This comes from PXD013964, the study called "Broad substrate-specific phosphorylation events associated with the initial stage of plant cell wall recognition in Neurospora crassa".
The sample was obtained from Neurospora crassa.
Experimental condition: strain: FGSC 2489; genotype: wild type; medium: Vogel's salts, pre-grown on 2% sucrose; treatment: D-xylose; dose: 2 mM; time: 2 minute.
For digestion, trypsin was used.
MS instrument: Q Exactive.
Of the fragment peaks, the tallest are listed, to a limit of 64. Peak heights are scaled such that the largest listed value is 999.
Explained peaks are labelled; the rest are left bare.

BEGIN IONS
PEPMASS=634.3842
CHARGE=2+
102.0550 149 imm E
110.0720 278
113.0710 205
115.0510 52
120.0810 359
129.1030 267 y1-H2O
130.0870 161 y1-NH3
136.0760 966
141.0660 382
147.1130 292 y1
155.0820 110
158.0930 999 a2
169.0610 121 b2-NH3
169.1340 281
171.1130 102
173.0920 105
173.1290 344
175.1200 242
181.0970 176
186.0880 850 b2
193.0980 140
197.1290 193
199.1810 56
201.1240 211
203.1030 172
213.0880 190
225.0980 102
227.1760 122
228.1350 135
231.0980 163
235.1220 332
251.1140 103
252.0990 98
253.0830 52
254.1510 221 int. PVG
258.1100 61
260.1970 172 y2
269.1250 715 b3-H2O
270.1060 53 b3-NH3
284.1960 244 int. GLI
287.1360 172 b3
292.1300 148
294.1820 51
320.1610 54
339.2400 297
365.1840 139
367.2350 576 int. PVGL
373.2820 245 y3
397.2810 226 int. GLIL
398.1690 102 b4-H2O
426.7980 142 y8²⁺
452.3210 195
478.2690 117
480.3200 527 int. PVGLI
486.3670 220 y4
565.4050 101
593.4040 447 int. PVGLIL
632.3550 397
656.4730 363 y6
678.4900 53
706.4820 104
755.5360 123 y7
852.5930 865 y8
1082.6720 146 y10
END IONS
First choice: NATEPVGLILLK
Certainty: secure, 99%
Modifications: none | Formula: C58H102N14O17 | Theoretical neutral mass: 1266.7547 Da | Bond coverage: 9 of 11 | Protein: UDP-N-acetylglucosamine diphosphorylase (NCU02109, Q7SDM4) | Location: 292-303 | Measured neutral mass: 1266.754 Da